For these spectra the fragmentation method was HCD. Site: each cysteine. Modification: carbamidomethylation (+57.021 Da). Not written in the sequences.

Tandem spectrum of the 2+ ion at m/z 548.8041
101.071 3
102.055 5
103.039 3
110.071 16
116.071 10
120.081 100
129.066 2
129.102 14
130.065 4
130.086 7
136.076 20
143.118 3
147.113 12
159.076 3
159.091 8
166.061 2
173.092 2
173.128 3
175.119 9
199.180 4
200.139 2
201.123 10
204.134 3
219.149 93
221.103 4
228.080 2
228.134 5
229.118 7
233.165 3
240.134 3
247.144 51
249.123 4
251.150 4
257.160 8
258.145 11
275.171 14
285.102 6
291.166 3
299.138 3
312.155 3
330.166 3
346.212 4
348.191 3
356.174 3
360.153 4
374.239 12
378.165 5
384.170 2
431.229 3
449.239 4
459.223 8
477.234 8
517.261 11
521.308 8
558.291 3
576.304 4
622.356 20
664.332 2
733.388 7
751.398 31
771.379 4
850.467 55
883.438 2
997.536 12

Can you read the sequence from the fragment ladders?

The 2+ precursor at m/z 548.8041 corresponds to a neutral mass of 1095.594 Da.

y ions: C-terminus first, starting mass water plus a proton (19.018):
y1 147.113: +128.095 = K
y2 275.171: +128.058 = Q
y3 374.239: +99.068 = V
y4 521.308: +147.069 = F
y5 622.356: +101.048 = T
y6 751.398: +129.042 = E
y7 850.467: +99.069 = V
y8 997.536: +147.069 = F
From the end of the y ladder to the whole peptide (MH+): 99.06 = V

From the N-terminus, the b series, with one proton (1.007) as its origin:
b2 247.144: +246.137 = maybe F + V; order not shown
b3 346.212: +99.068 = V
b5 576.304: +230.092 = maybe E + T, or M + V; order not shown

Peptide matched to the spectrum: VFVETFVQK, computed mass 1095.596 Da.

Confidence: high
Assigned peaks:
m/z 147.113: y1
m/z 275.171: y2
m/z 374.239: y3
m/z 521.308: y4
m/z 622.356: y5
m/z 751.398: y6
m/z 850.467: y7
m/z 997.536: y8
m/z 247.144: b2
m/z 346.212: b3
m/z 576.304: b5
m/z 129.102: y1-H2O
m/z 130.086: y1-NH3
m/z 257.160: y2-H2O
m/z 258.145: y2-NH3
m/z 733.388: y6-H2O
m/z 558.291: b5-H2O
m/z 219.149: a2
m/z 200.139: int. VQ-CO
m/z 201.123: int. VE-CO
m/z 228.134: int. VQ
m/z 229.118: int. VE
m/z 249.123: int. TF
m/z 312.155: int. VET-H2O
m/z 330.166: int. VET
m/z 348.191: int. TFV
m/z 360.153: int. ETF-H2O
m/z 378.165: int. ETF
m/z 477.234: int. FVET
m/z 101.071: immonium Q
m/z 102.055: immonium E
m/z 120.081: immonium F